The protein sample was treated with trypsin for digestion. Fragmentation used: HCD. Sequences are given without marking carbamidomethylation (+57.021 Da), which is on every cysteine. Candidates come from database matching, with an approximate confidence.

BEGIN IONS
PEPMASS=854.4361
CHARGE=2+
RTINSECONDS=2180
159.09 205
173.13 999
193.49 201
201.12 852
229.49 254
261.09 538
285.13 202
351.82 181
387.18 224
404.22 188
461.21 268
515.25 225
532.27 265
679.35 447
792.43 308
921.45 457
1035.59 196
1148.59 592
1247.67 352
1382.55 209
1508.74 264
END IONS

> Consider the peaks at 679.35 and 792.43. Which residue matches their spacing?
The spacing comes out at 113.08. That corresponds to leucine or isoleucine (L/I), residue mass 113.08.

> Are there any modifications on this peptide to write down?
None.

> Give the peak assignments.
532.27 = y_4 | 679.35 = y_5 | 792.43 = y_6 | 921.45 = y_7 | 1148.59 = y_9 | 1247.67 = y_10 | 201.12 = b_2 | 461.21 = b_4 | 387.18 = y_3-NH3 | 515.25 = y_4-NH3 | 173.13 = a_2 | 261.09 = internal ME

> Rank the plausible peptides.
TVMEVNLELFQQEK
Chance of being right: 0.99